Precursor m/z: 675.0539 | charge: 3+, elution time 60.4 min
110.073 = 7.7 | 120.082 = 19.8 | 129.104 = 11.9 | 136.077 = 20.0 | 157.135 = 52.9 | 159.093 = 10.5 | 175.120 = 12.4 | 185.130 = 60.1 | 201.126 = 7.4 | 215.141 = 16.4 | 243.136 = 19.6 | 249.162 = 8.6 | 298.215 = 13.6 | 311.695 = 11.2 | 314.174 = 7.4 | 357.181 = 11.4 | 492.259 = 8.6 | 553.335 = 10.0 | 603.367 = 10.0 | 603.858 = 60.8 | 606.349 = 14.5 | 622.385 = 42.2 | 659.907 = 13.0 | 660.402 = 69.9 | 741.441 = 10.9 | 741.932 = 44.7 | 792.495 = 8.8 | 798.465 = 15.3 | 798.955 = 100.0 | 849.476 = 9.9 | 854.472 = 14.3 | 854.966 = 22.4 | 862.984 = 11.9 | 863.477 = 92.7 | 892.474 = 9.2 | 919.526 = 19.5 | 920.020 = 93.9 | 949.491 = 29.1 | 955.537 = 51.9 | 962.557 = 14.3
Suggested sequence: LALENYITALQ(+0.98)AVPPRPR (0.98)
Chemical formula: C92H151N25O26
Precursor error: +6.7 ppm
Protein: Amyloid-beta precursor protein (APP, P05067)
Organism: Homo sapiens
Precursor neutral mass: 2022.140 Da
Order not fixed by the main ion series: A9-Q11, A12-V13, P14-P17
Assignments:
798.955: y14^2
920.020: y16^2
863.477: y15^2
660.402: y12^2
603.858: y11^2
185.130: b2
157.135: a2
955.537: y17^2
741.932: y13^2
622.385: y5
854.966: y15-NH3^2
136.077: imm Y
243.136: int(LE)
215.141: int(IT)
854.472: y15-H2O^2
298.215: b3
175.120: y1
357.181: int(LEN)
311.695: y5^2
553.335: y10^2
792.495: y7
314.174: int(ALE)

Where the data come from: Derived from Homo sapiens. Protease for the digest: trypsin. Peptides were fragmented with HCD.